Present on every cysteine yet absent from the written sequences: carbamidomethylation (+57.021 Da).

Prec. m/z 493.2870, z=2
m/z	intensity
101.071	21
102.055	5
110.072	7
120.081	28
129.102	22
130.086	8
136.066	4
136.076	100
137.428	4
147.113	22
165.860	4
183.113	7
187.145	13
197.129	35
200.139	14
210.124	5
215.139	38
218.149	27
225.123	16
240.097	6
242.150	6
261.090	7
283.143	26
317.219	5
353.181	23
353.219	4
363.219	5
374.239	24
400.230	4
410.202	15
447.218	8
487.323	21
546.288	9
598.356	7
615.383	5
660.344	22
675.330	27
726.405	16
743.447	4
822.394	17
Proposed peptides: {"ELQQLGVAK": 0.99}
Molecular formula: C43H76N12O14
Calculated monoisotopic mass: 984.5604 Da
Intensity explained: 43%
Bond coverage: 7 of 8
Protein: General stress protein (BKP66_18175, A0A0D7XRG5)
Taxon: Bacillus amyloliquefaciens
Peak labels:
101.07 Q immonium
102.06 a1
129.10 y1-H2O
130.09 y1-NH3
147.11 y1
200.14 y2-H2O
215.14 a2
218.15 y2
225.12 b2-H2O
317.22 y3
353.18 b3-H2O
374.24 y4
487.32 y5
598.36 y6-NH3
615.38 y6
726.41 y7-NH3
743.45 y7

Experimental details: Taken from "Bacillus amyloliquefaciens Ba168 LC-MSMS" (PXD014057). organism=Bacillus amyloliquefaciens. Conditions of this sample: strain: Ba168 (CGMCC 6462); material: culture supernatant proteins; medium: inorganic nitrogen medium (glucose, ammonium sulfate); time: 72 h; extract: ammonium sulfate precipitate, tryptic digest. Proteins were subjected to digestion with trypsin. The measurements were made on Q Exactive.